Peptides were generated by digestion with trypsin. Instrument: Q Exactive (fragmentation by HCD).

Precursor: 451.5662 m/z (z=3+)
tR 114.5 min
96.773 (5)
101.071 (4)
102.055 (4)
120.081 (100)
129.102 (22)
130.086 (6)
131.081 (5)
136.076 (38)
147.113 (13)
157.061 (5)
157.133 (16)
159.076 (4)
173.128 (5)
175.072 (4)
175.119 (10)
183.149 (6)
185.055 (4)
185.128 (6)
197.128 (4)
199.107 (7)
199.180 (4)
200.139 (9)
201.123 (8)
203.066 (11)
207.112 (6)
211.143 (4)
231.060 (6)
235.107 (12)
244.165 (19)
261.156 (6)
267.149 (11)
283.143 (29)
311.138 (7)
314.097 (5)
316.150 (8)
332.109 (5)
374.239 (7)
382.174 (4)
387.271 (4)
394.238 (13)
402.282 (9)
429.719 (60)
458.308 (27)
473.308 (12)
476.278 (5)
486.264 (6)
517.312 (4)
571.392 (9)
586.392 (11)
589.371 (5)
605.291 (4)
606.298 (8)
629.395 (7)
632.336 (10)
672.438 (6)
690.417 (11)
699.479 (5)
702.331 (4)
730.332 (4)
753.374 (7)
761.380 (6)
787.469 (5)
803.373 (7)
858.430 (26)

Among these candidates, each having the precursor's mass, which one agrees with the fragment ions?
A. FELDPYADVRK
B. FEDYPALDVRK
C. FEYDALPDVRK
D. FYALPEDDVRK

D, namely FYALPEDDVRK. Totals of matched b and y ions: 3 for A, 3 for B, 3 for C and 10 for D.

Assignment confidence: very high
Peaks accounted for:
ion	m/z
y1	147.113
y3	402.282
y4	517.312
y5	632.336
y6	761.380
y7	858.430
y7++	429.719
y8++	486.264
b2	311.138
b3	382.174
y1-H2O	129.102
y1-NH3	130.086
a2	283.143
int. AL-CO	157.133
int. LP-CO	183.149
int. AL	185.128
int. DD-CO	203.066
int. YA-CO	207.112
int. LP	211.143
int. DD	231.060
int. YA	235.107
imm E	102.055
imm F	120.081
imm Y	136.076